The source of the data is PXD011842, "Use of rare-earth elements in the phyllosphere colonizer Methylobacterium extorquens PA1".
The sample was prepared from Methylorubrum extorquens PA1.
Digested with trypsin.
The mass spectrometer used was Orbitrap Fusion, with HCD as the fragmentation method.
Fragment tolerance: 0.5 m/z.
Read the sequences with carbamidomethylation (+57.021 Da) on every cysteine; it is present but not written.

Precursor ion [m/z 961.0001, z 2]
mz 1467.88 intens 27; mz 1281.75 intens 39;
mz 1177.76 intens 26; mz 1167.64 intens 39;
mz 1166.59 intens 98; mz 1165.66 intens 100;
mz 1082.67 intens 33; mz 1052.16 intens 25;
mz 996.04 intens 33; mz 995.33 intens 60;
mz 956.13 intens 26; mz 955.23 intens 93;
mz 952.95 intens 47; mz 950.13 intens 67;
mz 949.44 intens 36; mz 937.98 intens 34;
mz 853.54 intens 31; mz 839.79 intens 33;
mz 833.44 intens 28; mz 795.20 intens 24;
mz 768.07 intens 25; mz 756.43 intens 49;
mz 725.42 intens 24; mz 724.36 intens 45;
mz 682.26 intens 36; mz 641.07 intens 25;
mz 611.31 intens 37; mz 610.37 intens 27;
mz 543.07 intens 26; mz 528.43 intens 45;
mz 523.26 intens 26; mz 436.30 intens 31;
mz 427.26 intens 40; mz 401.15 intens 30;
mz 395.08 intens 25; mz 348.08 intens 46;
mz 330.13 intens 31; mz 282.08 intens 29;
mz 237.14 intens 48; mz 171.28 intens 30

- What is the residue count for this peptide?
  Residue count: 18.

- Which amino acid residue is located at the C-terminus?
  Arginine, R.

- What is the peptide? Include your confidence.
  TPTLDIDPAASDLPLPER
Confidence in the match: 99%

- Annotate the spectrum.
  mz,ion
1165.66,y11+
995.33,b10+
756.43,b7+
952.95,precursor-NH3++
724.36,y6+
528.43,b5+
611.31,y5+
839.79,y7+
1082.67,b11+
853.54,b8+
401.15,y3+
171.28,a2+
282.08,b3-H2O+
395.08,b4-H2O+
641.07,y12++
725.42,y6+ isotope

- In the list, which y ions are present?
  y3, y5, y6, y7, y11 and y12.

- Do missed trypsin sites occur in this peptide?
  No, none.

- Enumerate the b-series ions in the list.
  b5, b7, b8, b10 and b11.